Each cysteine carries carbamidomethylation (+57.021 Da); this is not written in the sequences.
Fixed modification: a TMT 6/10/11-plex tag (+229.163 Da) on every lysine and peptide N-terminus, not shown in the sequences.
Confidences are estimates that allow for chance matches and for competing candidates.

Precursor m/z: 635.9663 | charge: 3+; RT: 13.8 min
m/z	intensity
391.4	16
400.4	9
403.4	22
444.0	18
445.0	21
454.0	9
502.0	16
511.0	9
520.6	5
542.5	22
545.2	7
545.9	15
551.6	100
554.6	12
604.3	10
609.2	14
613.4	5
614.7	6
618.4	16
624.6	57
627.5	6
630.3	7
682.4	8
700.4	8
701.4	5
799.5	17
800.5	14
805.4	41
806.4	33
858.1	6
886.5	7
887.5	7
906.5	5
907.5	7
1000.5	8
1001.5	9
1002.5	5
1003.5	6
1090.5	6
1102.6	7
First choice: GNPDSVSNTPEM(ox)EQR, probability 90%
Elemental formula: C73[13C]4H125N22[15N]O31S | Precursor error: +1.8 ppm | Backbone bonds with an ion: 6 of 14 | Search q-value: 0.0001 | From protein: Nuclear valosin-containing protein-like (NVL, O15381) | Species: Homo sapiens | Observed mass: 1904.877 Da
Fragment matches: b6^2+ (400.4), y6^2+ (403.4), b7^2+ (444.0), y7^2+ (454.0), y8^2+ (511.0), b9-18^2+ (542.5), y9-18^2+ (545.2), b9^2+ (551.6), y9^2+ (554.6), b4 (613.4), b5-18 (682.4), b5 (700.4), b6 (799.5), y6 (805.4), b7 (886.5), y7 (906.5), b8 (1000.5), y8-17 (1003.5), y9-17 (1090.5)

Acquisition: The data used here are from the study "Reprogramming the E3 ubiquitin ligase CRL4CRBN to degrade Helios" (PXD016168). The sample analysed here came from Homo sapiens. Sample conditions: run type: fraction series; strain: Jurkat; material: cells; health: T-cell acute lymphoblastic leukemia cell line; time: 4 hours; tmt channels: vehicle (DMSO) x3, ALV1 1 µM, ALV2 1 µM; fraction: 11. Enzyme used for proteolysis: trypsin. How were the spectra acquired? On Orbitrap Fusion Lumos, using CID. Fragment masses are of low resolution, good to about 0.5 m/z.